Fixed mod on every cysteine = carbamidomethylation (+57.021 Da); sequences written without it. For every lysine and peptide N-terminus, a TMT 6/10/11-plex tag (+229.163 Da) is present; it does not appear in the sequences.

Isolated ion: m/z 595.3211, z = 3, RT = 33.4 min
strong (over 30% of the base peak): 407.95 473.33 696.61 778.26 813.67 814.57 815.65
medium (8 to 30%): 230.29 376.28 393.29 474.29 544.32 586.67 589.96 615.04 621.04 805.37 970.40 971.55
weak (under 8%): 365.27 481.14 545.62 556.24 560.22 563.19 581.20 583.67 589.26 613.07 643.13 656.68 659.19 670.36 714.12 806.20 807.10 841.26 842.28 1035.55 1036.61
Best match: YYGGGNEGGRAPK, almost certain
Modifications: only the fixed ones | Formula: C73[13C]8H124N20[15N]2O23 | Calculated monoisotopic mass: 1782.9419 Da | Mass error: -0.2 ppm | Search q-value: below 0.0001 | Neutral mass: 1782.941 Da | Order not shown by the fragments: G5-N6, G8-R10
Labelled peaks: 814.57 [y6], 407.95 [y6 2+], 696.61 [y12 2+], 473.33 [y2], 621.04 [b10 2+], 970.40 [b7], 615.04 [y11 2+], 586.67 [y10 2+], 544.32 [y3], 376.28 [y1], 393.29 [b1], 474.29 [y2 isotope], 556.24 [b2], 365.27 [a1], 841.26 [b6], 670.36 [b4]

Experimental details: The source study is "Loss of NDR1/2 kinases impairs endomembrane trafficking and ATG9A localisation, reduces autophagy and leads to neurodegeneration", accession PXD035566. The sample derives from Mus musculus. The sample: strain: C57BL/6J background; material: hippocampus; time: postnatal day 20; extract: total proteome (phospho-enrichment flow-through), high-pH reversed-phase fraction; tmt mix: 5 control and 5 Ndr1/2 double knockout hippocampi; fraction: high-pH fraction 4. Digestion protease: trypsin. For these measurements the instrument was Orbitrap Eclipse and fragmentation was done by CID. Fragments were measured at unit resolution, so match them within 0.5 m/z.